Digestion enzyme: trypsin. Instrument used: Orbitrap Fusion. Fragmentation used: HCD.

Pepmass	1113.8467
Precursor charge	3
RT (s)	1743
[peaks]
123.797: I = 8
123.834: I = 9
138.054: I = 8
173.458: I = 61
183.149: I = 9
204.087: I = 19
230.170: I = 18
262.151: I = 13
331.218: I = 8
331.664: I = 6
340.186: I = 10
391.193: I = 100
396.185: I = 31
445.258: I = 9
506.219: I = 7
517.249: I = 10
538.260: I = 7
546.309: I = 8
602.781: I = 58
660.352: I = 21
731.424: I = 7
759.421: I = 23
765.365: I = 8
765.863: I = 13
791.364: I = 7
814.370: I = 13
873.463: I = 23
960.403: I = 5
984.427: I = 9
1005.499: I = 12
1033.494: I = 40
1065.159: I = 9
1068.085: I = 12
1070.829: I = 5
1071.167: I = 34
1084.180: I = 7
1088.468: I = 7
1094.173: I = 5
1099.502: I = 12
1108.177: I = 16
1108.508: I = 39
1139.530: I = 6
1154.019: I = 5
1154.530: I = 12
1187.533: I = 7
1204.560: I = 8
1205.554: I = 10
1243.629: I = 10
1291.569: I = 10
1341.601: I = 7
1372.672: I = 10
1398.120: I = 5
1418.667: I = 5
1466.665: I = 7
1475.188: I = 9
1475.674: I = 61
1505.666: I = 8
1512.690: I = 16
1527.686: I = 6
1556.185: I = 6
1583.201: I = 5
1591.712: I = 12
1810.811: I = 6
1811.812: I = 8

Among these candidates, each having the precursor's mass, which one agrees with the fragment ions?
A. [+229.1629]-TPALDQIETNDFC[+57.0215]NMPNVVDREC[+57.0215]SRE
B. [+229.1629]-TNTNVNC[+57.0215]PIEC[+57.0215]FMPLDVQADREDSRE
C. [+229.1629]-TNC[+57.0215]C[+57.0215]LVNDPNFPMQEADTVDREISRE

The answer is B, [+229.1629]-TNTNVNC[+57.0215]PIEC[+57.0215]FMPLDVQADREDSRE. Matches among the b and y ions: 3 for A, 19 for B and 4 for C.

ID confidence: 99%
Explained peaks: 230.170 -> cleaved tag | 331.218 -> b1 | 340.186 -> internal PIE | 391.193 -> y3 | 396.185 -> y6 2+ | 445.258 -> b2 | 506.219 -> y4 | 546.309 -> b3 | 602.781 -> y10 2+ | 660.352 -> b4 | 731.424 -> a5 | 759.421 -> b5 | 765.365 -> y13 2+ | 765.863 -> y13 2+ iso1 | 791.364 -> y6 | 873.463 -> b6 | 960.403 -> y8-NH3 | 984.427 -> y16 2+ | 1005.499 -> a7 | 1033.494 -> b7 | 1088.468 -> y9-NH3 | 1108.177 -> p-NH3 3+ | 1108.508 -> p-NH3 3+ iso1 | 1154.019 -> y19 2+ | 1154.530 -> y19 2+ iso1 | 1187.533 -> y10-NH3 | 1204.560 -> y10 | 1205.554 -> y10 iso1 | 1243.629 -> b9 | 1372.672 -> b10 | 1466.665 -> b23-NH3 2+ | 1512.690 -> y13-NH3 | 1810.811 -> b13 | 1811.812 -> b13 iso1